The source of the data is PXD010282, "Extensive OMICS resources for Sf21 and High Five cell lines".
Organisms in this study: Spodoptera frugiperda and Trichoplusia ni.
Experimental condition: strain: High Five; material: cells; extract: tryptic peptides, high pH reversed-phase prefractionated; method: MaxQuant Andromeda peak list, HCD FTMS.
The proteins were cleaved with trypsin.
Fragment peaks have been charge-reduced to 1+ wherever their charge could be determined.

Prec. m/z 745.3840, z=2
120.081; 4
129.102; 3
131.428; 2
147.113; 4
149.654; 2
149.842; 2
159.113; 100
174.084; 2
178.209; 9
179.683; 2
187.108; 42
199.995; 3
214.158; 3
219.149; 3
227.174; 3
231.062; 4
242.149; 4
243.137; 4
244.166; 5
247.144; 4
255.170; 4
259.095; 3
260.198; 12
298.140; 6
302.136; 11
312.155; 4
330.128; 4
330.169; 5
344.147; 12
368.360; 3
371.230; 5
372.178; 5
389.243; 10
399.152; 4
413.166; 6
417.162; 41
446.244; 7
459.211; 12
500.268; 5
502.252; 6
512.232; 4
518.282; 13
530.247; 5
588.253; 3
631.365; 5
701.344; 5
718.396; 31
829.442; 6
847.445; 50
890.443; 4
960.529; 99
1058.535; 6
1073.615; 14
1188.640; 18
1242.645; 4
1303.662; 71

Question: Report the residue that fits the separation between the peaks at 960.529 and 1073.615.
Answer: Measured gap 113.086 versus residue mass 113.084: a match to leucine or isoleucine (L/I).

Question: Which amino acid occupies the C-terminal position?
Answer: Lysine, written K.

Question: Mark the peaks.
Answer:
129.102 y(1)-H2O
147.113 y(1)
159.113 a(2)
187.108 b(2)
227.174 int(IL)
231.062 int(DD)
243.137 int(LE)
259.095 int(EE)
260.198 y(2)
302.136 b(3)
312.155 int(LES-H2O)
330.128 int(VDD)
330.169 int(LES)
344.147 int(DDI)
371.230 y(3)-H2O
372.178 int(IEE)
389.243 y(3)
399.152 b(4)-H2O
417.162 b(4)
459.211 int(ESIE)
500.268 y(4)-H2O
502.252 a(5)
512.232 b(5)-H2O
518.282 y(4)
530.247 b(5)
631.365 y(5)
718.396 y(6)
829.442 y(7)-H2O
847.445 y(7)
960.529 y(8)
1073.615 y(9)
1188.640 y(10)
1303.662 y(11)

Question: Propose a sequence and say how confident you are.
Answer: SVDDILESIEELK
Reliability: secure

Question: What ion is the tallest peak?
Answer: At m/z 159.113: a(2), corresponding to the first 2 residues (SV), charge 1+, minus CO.

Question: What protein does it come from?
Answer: Probable oligoribonuclease (LOC113505363, A0A7E5WSM9, Trichoplusia ni), residues 198 to 210.

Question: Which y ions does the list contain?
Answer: y1, y2, y3, y4, y5, y6, y7, y8, y9, y10 and y11.